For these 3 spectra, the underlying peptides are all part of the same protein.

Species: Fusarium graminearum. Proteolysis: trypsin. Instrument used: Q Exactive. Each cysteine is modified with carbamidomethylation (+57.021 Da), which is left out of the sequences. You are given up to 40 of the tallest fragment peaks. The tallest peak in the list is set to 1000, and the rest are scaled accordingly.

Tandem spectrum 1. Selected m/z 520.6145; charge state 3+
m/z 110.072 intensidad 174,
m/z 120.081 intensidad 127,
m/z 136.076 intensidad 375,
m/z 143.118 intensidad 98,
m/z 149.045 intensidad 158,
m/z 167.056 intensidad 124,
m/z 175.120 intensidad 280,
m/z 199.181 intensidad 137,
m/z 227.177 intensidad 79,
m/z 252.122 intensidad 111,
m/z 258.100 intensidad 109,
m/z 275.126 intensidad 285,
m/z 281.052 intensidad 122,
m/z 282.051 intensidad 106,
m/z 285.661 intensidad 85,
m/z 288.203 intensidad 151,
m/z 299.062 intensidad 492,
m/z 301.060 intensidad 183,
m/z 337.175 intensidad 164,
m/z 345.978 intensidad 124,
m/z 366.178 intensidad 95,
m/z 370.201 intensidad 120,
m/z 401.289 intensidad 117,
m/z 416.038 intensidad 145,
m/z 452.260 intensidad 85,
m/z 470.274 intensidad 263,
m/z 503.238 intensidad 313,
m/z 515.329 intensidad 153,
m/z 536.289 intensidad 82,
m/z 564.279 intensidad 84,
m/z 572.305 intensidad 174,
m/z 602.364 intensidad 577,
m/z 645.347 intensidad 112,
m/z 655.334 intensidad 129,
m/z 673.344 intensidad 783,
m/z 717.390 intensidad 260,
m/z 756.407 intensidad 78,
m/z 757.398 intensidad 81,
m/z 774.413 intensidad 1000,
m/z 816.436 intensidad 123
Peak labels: {"175.12": "y1 +R", "288.20": "y2 +L", "401.29": "y3 +L", "515.33": "y4 +N", "602.36": "y5 +S", "717.39": "y6 +D", "774.41": "y7 +G", "275.13": "b2 +HH", "503.24": "b4 +LD", "252.12": "b4++", "673.34": "b6 +LG", "337.18": "b6++", "756.41": "y7-H2O", "370.20": "b3-H2O", "655.33": "b6-H2O", "645.35": "a6", "199.18": "internal LL-CO", "227.18": "internal LL", "366.18": "internal HLD", "110.07": "imm. H"}
Peptide matches:
1) HHLDLGLGDSNLLR, probability 99%

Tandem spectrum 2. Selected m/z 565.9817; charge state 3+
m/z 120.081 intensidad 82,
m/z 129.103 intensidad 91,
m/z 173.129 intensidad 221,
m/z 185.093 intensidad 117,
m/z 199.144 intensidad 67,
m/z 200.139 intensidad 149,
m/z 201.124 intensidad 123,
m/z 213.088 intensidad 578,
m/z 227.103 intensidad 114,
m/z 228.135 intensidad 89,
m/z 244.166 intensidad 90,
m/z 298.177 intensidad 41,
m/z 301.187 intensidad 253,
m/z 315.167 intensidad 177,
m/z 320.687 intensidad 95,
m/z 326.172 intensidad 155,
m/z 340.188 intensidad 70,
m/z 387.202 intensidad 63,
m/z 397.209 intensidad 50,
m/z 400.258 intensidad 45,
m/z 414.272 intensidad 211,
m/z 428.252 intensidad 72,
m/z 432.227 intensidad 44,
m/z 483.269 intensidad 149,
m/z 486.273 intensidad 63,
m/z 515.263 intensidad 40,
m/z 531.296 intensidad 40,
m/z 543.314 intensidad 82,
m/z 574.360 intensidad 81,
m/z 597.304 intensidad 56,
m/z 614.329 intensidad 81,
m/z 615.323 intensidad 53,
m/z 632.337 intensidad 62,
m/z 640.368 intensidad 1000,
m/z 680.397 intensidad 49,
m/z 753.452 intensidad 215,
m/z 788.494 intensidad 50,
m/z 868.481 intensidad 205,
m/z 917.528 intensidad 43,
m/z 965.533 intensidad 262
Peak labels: {"244.17": "y2 +PK", "301.19": "y3 +G", "414.27": "y4 +I", "543.31": "y5 +E", "640.37": "y6 +P", "320.69": "y6++", "753.45": "y7 +I", "868.48": "y8 +D", "965.53": "y9 +P", "483.27": "y9++", "201.12": "b2 +TV", "315.17": "b3 +N", "428.25": "b4 +I", "632.34": "b6 +FG", "129.10": "y1-H2O", "614.33": "b6-H2O", "173.13": "a2", "400.26": "a4", "185.09": "internal PD-CO", "200.14": "internal NI-CO", "213.09": "internal PD", "227.10": "internal PE", "228.14": "internal NI", "326.17": "internal PDI", "340.19": "internal IPE", "397.21": "internal PEIG", "432.23": "internal NIFG", "120.08": "imm. F"}
Peptide matches:
1) TVNIFGVPDIPEIGPK, probability 99%

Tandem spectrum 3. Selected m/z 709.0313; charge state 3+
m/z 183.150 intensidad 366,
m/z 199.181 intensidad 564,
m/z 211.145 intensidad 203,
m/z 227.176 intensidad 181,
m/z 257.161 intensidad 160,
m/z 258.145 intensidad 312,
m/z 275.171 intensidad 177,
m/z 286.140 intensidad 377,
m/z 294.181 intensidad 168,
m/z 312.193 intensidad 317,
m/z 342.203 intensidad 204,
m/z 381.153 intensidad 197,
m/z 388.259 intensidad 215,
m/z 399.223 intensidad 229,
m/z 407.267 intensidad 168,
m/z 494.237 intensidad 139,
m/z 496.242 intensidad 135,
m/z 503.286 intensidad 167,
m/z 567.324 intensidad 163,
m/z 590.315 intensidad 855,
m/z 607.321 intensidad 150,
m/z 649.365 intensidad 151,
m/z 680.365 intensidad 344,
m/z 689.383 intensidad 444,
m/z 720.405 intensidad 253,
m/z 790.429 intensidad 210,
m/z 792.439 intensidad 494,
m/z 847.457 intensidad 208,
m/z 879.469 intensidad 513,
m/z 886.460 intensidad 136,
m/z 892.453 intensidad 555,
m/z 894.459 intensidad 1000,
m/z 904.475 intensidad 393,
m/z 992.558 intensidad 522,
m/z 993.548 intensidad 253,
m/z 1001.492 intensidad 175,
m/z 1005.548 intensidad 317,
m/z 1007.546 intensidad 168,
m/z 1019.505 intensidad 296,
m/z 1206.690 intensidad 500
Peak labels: {"275.17": "y2 +QK", "388.26": "y3 +I", "503.29": "y4 +D", "590.32": "y5 +S", "689.38": "y6 +V", "790.43": "y7 +T", "847.46": "y8 +G", "904.48": "y9 +G", "1019.51": "y10 +D", "286.14": "b3 +GDI", "399.22": "b4 +L", "649.37": "b6 +IH", "720.41": "b7 +A", "892.45": "b9 +GD", "1005.55": "b10 +L", "257.16": "y2-H2O", "886.46": "y9-H2O", "1001.49": "y10-H2O", "258.15": "a3", "199.18": "internal IL-CO", "227.18": "internal IL", "342.20": "internal DIL", "381.15": "internal HAGD"}
Peptide matches:
1) GDILIHAGDLTDGGTVSDIQK, probability 99%
Probably co-isolated: PITILSPQPPTPR (2+, m/z 708.91): b2 211.15, b3 312.19, y5 567.32, y7 792.44, y8 879.47, y9 992.56, y11 1206.69

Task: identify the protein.
Calcineurin-like phosphoesterase domain-containing protein (FUG_LOCUS462804, A0A2H3FRP6, Gibberella zeae).

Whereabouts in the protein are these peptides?
GDILIHAGDLTDGGTVSDIQK (75-95), TVNIFGVPDIPEIGPK (156-171), HHLDLGLGDSNLLR (203-216).

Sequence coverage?
Sequence coverage is 16% (51 of 323 residues).